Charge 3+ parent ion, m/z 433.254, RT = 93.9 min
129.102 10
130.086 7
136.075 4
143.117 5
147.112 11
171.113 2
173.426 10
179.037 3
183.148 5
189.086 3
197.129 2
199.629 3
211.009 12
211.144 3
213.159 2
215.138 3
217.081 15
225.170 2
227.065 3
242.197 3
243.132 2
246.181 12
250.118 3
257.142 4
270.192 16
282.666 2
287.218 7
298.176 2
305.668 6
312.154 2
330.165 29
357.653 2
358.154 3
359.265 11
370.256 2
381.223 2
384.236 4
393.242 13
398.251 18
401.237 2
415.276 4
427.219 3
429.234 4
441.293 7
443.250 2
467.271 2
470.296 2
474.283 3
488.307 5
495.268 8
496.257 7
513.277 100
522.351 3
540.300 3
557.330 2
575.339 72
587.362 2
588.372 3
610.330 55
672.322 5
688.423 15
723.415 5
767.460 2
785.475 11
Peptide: RLQDPLSELVK [0.99]
PTMs: none
Chemical formula: C57H100N16O18
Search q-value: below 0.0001
Measured neutral mass: 1296.740 Da
Order taken from the database: R1-L2
Peaks accounted for:
147.112 → y(1)
246.181 → y(2)
359.265 → y(3)
488.307 → y(4)
575.339 → y(5)
688.423 → y(6)
785.475 → y(7)
393.242 → y(7) 2+
270.192 → b(2)
398.251 → b(3)
199.629 → b(3) 2+
513.277 → b(4)
257.142 → b(4) 2+
610.330 → b(5)
305.668 → b(5) 2+
723.415 → b(6)
129.102 → y(1)-H2O
130.086 → y(1)-NH3
470.296 → y(4)-H2O
557.330 → y(5)-H2O
767.460 → y(7)-H2O
384.236 → y(7)-H2O 2+
381.223 → b(3)-NH3
495.268 → b(4)-H2O
242.197 → a(2)
370.256 → a(3)
183.148 → int PL-CO
189.086 → int SE-CO
211.144 → int PL
213.159 → int LV
215.138 → int EL-CO
217.081 → int SE
243.132 → int EL
298.176 → int PLS
312.154 → int LSE-H2O
330.165 → int LSE
427.219 → int PLSE
429.234 → int SELV
443.250 → int LSEL
540.300 → int PLSEL

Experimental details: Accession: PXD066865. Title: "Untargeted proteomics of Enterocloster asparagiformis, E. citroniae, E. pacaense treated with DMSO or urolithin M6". Sample details: material: cell lysate; treatment: vehicle (DMSO); time: 4 h. Enzyme used for proteolysis: trypsin. Run on Orbitrap Fusion.